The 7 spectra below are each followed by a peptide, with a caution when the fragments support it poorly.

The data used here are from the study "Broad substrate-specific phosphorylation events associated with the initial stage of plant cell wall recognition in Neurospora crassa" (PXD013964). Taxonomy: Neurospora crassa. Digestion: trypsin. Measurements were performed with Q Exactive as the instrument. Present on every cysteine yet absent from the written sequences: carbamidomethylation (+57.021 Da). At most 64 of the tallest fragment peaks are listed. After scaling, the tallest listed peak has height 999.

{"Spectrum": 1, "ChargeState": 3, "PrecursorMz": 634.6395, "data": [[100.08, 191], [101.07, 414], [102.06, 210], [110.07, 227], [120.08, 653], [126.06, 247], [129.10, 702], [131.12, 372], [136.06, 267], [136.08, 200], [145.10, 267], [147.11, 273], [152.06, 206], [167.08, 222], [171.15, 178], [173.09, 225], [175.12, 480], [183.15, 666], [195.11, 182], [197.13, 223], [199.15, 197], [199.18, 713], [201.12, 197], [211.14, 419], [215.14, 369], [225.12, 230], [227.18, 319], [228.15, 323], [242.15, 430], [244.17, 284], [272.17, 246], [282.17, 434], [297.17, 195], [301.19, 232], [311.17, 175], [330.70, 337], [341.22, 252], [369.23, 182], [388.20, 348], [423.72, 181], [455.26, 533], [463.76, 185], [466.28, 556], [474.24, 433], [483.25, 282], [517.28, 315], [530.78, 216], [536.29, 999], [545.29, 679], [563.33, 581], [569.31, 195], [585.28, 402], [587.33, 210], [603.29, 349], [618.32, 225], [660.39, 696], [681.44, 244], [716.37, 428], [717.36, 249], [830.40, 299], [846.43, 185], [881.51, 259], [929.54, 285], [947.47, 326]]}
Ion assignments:
- 147.11: y1 +K
- 244.17: y2 +P
- 681.44: y6
- 341.22: y6²⁺
- 228.15: b2 +RA
- 129.10: y1-H2O
- 881.51: y8-H3PO4
- 297.17: b3-H3PO4
- 101.07: immonium Q
Candidate sequences:
* RAS(ph)VTSIQMS(ph)PALRPK, doubtful, 30%
* RASVT(ph)SIQMS(ph)PALRPK, doubtful, 30%
* RASVTS(ph)IQMS(ph)PALRPK, doubtful, 20%
* something else, doubtful, 20%
Localization is not certain.
Observed mass: 1900.897 Da

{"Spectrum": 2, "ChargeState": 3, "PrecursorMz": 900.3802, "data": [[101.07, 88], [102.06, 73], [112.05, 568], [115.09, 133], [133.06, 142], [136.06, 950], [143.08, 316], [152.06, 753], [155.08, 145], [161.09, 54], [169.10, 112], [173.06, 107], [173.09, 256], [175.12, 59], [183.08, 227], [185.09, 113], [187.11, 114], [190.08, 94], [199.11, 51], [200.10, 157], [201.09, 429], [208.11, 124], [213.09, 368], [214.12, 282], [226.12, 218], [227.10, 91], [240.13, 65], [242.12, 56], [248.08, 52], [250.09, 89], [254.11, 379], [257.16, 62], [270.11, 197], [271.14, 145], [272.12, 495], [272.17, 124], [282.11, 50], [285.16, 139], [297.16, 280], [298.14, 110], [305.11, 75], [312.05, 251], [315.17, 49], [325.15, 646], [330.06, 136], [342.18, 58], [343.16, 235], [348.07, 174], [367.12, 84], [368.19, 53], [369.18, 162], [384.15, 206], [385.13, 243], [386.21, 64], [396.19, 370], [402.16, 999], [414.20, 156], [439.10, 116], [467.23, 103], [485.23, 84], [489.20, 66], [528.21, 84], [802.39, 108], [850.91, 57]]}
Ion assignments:
- 133.06: y1 +N
- 190.08: y2 +G
- 305.11: y3 +D
- 402.16: y4 +P
- 489.20: y5 +S
- 201.09: b2 +EA
- 272.12: b3 +A
- 343.16: b4 +A
- 414.20: b5 +A
- 485.23: b6 +A
- 173.06: y2-NH3
- 384.15: y4-H2O
- 385.13: y4-NH3
- 528.21: y6-H2O
- 183.08: b2-H2O
- 254.11: b3-H2O
- 325.15: b4-H2O
- 396.19: b5-H2O
- 467.23: b6-H2O
- 102.06: a1
- 173.09: a2
- 315.17: a4
- 386.21: a5
- 115.09: internal-AA-CO
- 143.08: internal-AA
- 185.09: internal-SP
- 199.11: internal-PT
- 200.10: internal-AQ
- 213.09: internal-PD
- 214.12: internal-AAA
- 242.12: internal-GSP
- 270.11: internal-PDG
- 271.14: internal-AAQ
- 285.16: internal-ING
- 342.18: internal-AAAQ
- 101.07: immonium Q
Candidate sequences:
* EAAAAAQAGT(ph)PTTSHSHQEINGSPDGN, doubtful, 25%
* EAAAAAQAGTPTTSHSHQEINGS(ph)PDGN, doubtful, 20%
* EAAAAAQAGTPTTSHS(ph)HQEINGSPDGN, doubtful, 15%
* EAAAAAQAGTPTTS(ph)HSHQEINGSPDGN, doubtful, 15%
* something else, doubtful, 25%
Localization is not certain.
Observed mass: 2698.119 Da

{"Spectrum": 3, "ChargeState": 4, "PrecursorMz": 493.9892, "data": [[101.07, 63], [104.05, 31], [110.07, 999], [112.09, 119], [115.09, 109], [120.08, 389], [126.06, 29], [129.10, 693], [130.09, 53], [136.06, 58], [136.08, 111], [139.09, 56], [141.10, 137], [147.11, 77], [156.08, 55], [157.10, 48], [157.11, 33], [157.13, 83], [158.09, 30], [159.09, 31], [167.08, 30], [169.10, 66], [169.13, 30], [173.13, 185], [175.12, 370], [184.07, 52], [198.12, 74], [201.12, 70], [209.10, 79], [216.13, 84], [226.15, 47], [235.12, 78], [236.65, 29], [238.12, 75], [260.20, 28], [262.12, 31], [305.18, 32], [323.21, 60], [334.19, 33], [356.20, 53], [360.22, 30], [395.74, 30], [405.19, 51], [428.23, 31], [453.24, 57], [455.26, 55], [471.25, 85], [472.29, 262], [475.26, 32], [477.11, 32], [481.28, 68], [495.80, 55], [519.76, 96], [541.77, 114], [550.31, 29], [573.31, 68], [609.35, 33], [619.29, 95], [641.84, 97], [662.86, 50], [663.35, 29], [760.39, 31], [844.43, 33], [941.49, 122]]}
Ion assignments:
- 175.12: y1 +R
- 472.29: y4 +PSL
- 236.65: y4²⁺
- 609.35: y5 +H
- 305.18: y5²⁺
- 157.11: b2²⁺ +RR
- 405.19: b6²⁺
- 158.09: y1-NH3
- 455.26: y4-NH3
- 356.20: b6-H3PO4²⁺
- 541.77: b9-H3PO4²⁺
- 101.07: immonium Q
- 110.07: immonium H
- 112.09: immonium R-NH3
Candidate sequences:
* RRTS(ph)LDQQDPSHPSLR, tentative, 55%
* RRT(ph)SLDQQDPSHPSLR, doubtful, 30%
Localization is not certain.
Observed mass: 1971.928 Da

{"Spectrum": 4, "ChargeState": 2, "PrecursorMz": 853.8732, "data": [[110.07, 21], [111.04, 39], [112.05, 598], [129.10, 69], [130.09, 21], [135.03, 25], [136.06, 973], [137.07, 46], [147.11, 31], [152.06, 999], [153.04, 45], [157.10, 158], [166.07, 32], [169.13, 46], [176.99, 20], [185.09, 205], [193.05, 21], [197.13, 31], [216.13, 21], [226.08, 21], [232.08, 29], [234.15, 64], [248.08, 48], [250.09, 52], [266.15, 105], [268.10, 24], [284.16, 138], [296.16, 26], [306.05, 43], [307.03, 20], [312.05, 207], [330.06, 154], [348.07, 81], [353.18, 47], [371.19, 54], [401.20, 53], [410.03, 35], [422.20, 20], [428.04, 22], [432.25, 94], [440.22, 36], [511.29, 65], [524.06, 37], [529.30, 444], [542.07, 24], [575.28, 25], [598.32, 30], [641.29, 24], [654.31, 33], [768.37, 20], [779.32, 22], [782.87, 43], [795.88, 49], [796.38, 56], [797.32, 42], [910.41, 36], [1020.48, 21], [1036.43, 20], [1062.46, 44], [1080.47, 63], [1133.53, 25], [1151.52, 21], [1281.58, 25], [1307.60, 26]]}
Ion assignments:
- 147.11: y1 +K
- 234.15: y2 +S
- 432.25: y4 +PT
- 529.30: y5 +P
- 185.09: b2 +SP
- 284.16: b3 +V
- 371.19: b4 +S
- 910.41: b10
- 129.10: y1-H2O
- 130.09: y1-NH3
- 216.13: y2-H2O
- 511.29: y5-H2O
- 598.32: y6-H3PO4
- 266.15: b3-H2O
- 353.18: b4-H2O
- 440.22: b5-H2O
- 641.29: b8-H2O
- 1080.47: b12-H3PO4
- 157.10: a2
- 296.16: internal-PPT
- 110.07: immonium H
Candidate sequences:
* SPVSSSGGHNTS(ph)PPTSK, fairly confident, 95%
Calculated mass: 1705.7309 Da; Cleavages seen: 8 of 16; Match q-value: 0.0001; Observed mass: 1705.732 Da

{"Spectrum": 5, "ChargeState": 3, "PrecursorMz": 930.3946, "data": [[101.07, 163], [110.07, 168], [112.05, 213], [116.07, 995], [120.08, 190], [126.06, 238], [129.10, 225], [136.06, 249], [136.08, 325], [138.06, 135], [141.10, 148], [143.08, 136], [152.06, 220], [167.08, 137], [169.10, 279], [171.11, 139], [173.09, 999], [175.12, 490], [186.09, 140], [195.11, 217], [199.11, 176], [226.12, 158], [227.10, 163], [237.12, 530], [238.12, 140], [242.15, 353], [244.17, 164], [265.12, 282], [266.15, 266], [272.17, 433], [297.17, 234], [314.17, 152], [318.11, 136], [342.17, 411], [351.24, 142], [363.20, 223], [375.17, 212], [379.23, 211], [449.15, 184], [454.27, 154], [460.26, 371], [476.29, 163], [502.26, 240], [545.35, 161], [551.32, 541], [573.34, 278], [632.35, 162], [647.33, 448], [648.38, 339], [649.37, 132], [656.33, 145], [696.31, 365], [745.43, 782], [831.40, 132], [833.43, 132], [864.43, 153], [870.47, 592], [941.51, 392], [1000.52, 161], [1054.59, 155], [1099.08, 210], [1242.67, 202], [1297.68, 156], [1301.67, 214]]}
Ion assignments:
- 116.07: y1 +P
- 173.09: y2 +G
- 454.27: y5 +PAL
- 551.32: y6 +P
- 648.38: y7 +P
- 745.43: y8 +P
- 242.15: b2 +IQ
- 266.15: internal-PPA
- 363.20: internal-PPPA
- 379.23: internal-PPAL
- 460.26: internal-PPPPA
- 476.29: internal-PPPAL
- 573.34: internal-PPPPAL
- 101.07: immonium Q
Candidate sequences:
* IQGQVAEES(ph)PEDS(ph)GNDEVPPPPALGP, fairly confident, 90%
Calculated mass: 2788.1518 Da; Cleavages seen: 7 of 25; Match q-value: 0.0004; Observed mass: 2788.162 Da

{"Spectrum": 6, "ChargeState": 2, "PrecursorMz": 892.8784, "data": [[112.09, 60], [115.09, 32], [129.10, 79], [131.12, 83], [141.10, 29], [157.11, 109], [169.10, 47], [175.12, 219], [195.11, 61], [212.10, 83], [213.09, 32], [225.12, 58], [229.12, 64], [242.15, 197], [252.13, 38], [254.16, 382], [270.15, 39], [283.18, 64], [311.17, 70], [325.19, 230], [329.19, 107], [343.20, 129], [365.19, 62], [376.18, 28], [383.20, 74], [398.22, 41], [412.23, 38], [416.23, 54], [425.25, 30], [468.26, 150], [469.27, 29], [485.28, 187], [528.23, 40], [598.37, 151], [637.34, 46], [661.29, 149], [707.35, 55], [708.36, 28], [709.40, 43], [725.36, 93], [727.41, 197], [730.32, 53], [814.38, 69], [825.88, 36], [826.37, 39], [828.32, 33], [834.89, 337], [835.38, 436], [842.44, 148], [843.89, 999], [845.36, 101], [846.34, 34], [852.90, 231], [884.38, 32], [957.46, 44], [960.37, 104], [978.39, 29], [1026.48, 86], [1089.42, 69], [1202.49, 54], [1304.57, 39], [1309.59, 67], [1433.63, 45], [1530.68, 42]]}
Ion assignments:
- 175.12: y1 +R
- 485.28: y5
- 598.37: y6 +L
- 727.41: y7 +E
- 842.44: y8 +D
- 957.46: y9 +D
- 254.16: b2 +RP
- 383.20: b3 +E
- 661.29: b5 +YD
- 157.11: y1-H2O
- 468.26: y5-NH3
- 709.40: y7-H2O
- 1026.48: y10-H3PO4
- 1304.57: y12-H3PO4
- 1433.63: y13-H3PO4
- 1530.68: y14-H3PO4
- 365.19: b3-H2O
- 730.32: b6-H3PO4
- 960.37: b8-H3PO4
- 1089.42: b9-H3PO4
- 1202.49: b10-H3PO4
- 843.89: p-H3PO4²⁺
- 212.10: internal-PGG
- 311.17: internal-PGGV
- 325.19: internal-LPGG
- 112.09: immonium R-NH3
Candidate sequences:
* RPEYDS(ph)DDELPGGVR, confident, 99%
Calculated mass: 1783.7414 Da; Cleavages seen: 9 of 14; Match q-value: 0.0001; Observed mass: 1783.742 Da

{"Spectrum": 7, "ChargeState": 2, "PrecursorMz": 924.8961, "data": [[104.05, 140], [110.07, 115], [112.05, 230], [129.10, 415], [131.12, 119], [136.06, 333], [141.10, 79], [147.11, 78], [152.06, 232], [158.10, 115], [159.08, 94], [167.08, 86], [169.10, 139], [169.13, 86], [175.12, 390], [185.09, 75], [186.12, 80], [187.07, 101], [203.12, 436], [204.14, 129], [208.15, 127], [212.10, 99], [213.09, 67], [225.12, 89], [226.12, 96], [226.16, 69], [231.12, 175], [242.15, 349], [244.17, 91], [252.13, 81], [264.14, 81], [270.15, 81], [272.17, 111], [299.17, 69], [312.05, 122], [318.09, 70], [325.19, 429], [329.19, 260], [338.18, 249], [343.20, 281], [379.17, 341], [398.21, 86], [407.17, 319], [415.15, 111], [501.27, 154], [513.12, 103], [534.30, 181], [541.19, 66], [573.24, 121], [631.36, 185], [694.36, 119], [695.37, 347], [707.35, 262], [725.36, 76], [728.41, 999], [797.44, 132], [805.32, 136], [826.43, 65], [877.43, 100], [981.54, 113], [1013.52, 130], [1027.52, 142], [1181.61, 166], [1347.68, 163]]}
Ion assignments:
- 175.12: y1 +R
- 338.18: y2 +Y
- 534.30: y4 +PV
- 631.36: y5 +P
- 728.41: y6 +P
- 231.12: b2 +MV
- 797.44: y7-H3PO4
- 1027.52: y9-H3PO4
- 203.12: a2
- 104.05: immonium M
Candidate sequences:
* MVSTGTM(ox)TES(ph)PPPVYR, fairly confident, 95%
Calculated mass: 1847.7835 Da; Cleavages seen: 6 of 15; Observed mass: 1847.778 Da